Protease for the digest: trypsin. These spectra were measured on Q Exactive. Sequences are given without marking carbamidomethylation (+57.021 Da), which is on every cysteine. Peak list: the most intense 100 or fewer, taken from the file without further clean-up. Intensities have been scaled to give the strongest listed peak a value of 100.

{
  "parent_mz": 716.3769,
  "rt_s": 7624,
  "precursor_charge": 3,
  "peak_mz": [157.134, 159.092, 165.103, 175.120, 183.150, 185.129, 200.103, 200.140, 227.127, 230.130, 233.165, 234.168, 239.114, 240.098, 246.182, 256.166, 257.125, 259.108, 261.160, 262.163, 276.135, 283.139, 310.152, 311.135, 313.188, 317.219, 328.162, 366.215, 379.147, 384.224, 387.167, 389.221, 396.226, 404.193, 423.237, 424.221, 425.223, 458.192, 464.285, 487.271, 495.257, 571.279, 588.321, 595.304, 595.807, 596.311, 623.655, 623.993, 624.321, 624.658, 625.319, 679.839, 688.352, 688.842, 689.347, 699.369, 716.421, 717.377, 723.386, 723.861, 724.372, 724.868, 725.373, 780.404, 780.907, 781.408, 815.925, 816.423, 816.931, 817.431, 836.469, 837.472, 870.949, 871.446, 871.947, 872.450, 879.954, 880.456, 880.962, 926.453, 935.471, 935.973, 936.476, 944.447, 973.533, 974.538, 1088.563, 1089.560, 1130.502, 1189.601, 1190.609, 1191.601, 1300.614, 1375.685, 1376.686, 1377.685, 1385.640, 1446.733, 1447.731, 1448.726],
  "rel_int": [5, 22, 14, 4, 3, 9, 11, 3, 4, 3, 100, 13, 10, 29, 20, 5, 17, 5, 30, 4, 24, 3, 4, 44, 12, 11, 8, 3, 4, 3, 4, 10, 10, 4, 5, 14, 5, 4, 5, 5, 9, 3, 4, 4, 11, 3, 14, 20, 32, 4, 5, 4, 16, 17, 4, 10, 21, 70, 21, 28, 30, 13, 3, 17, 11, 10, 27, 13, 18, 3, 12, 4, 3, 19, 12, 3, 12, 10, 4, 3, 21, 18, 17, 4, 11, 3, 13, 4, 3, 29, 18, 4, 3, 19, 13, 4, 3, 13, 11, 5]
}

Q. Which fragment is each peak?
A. 157.13 -> int AL-28, 159.09 -> immonium W, 185.13 -> int AL, 200.10 -> int QA, 233.17 -> a2, 234.17 -> a2 M+1, 246.18 -> y2, 256.17 -> int ALA, 257.13 -> int QQ, 261.16 -> b2, 262.16 -> b2 M+1, 276.14 -> int FQ, 313.19 -> int QAL, 317.22 -> y3, 328.16 -> int QQA, 379.15 -> int CFA, 384.22 -> int QALA, 389.22 -> b3, 404.19 -> int FQQ, 464.29 -> y4, 487.27 -> y8^2+, 571.28 -> b5-17, 588.32 -> b5, 595.30 -> y10^2+, 624.32 -> y5, 625.32 -> y5 M+1, 679.84 -> y11-17^2+, 688.35 -> y11^2+, 723.39 -> y6, 723.86 -> y12^2+, 780.40 -> y13^2+, 780.91 -> y13^2+ M+1, 781.41 -> y13^2+ M+2, 815.93 -> y14^2+, 816.42 -> y14^2+ M+1, 816.93 -> y14^2+ M+2, 817.43 -> y14^2+ M+3, 836.47 -> y7, 837.47 -> y7 M+1, 870.95 -> y15-18^2+, 871.45 -> y15-17^2+, 871.95 -> y15-17^2+ M+1, 872.45 -> y15-17^2+ M+2, 879.95 -> y15^2+, 880.46 -> y15^2+ M+1, 880.96 -> y15^2+ M+2, 935.47 -> y16-17^2+, 935.97 -> y16-17^2+ M+1, 936.48 -> y16-17^2+ M+2, 973.53 -> y8, 974.54 -> y8 M+1, 1088.56 -> y9, 1089.56 -> y9 M+1, 1189.60 -> y10, 1190.61 -> y10 M+1, 1375.69 -> y11, 1376.69 -> y11 M+1, 1377.69 -> y11 M+2, 1446.73 -> y12, 1447.73 -> y12 M+1, 1448.73 -> y12 M+2

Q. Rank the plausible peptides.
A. LFQQALAWTDHLVCFAVK
Confidence: 99%
Alternative assignments: none